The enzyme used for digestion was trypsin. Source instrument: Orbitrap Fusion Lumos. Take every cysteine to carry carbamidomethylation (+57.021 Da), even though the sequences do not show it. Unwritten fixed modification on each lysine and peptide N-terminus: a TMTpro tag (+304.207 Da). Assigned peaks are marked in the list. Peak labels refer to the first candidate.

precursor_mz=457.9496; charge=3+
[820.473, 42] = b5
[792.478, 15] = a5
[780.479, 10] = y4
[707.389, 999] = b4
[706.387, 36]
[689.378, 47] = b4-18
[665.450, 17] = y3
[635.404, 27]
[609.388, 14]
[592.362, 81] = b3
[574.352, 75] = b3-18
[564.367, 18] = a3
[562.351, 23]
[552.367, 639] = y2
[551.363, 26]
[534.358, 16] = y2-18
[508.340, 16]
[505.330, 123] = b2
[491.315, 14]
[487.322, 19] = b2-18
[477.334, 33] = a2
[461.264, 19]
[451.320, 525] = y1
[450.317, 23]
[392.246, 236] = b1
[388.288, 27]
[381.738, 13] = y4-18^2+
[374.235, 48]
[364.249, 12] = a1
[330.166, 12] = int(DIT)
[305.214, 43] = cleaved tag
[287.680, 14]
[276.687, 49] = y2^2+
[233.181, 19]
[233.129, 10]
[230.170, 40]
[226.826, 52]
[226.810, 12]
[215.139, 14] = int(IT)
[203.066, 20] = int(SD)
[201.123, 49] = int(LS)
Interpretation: SLSDITK (prob. 0.99)
Calculated monoisotopic mass: 1370.8266 Da; Precursor error: +0.3 ppm; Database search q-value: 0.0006; Neutral mass: 1370.827 Da; Stretches of unproven order: none